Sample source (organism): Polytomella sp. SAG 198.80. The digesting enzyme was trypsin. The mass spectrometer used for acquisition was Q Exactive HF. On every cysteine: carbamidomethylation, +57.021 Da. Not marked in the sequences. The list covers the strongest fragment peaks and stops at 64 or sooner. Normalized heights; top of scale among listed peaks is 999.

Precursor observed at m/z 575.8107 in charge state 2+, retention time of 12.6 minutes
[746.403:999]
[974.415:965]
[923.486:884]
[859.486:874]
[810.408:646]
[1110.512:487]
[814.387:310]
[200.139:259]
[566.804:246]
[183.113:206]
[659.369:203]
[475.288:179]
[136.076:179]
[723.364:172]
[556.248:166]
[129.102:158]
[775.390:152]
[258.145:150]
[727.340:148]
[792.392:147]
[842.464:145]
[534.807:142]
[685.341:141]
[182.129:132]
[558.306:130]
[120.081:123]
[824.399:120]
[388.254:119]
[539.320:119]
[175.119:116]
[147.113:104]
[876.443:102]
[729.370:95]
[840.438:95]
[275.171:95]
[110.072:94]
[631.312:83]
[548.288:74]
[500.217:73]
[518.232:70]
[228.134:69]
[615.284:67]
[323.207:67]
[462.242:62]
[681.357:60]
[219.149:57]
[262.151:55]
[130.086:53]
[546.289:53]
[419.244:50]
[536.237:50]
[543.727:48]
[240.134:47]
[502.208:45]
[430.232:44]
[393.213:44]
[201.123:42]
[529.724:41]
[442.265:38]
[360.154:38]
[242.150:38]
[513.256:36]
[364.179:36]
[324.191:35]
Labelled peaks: 147.113 y_1 +K | 275.171 y_2 +Q | 388.254 y_3 +L | 475.288 y_4 +S | 723.364 y_6 +M[Oxidation]T | 810.408 y_7 +S | 923.486 y_8 +L | 462.242 y_8²⁺ | 228.134 b_2 +QV | 876.443 b_8 | 129.102 y_1-H2O | 130.086 y_1-NH3 | 258.145 y_2-NH3 | 659.369 y_6-CH4SO | 746.403 y_7-CH4SO | 792.392 y_7-H2O | 859.486 y_8-CH4SO | 323.207 b_3-H2O | 324.191 b_3-NH3 | 200.139 a_2 | 566.804 precursor-H2O²⁺ | 430.232 TSLQ internal
Putative IDs:
* QVLSM[Oxidation]TSLQK	very strong
Mods: oxidation on M5
Formula: C48H87N13O17S
Precursor error: +0.4 ppm
Backbone bonds with an ion: 7 of 9
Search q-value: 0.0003
Protein match: PCI domain-containing protein (PPAR00522_LOCUS13665, A0A7S0YIT4)
Residues: 394-403
Neutral mass: 1149.607 Da
Residues whose order the peaks leave open: Q1-V2, M5-T6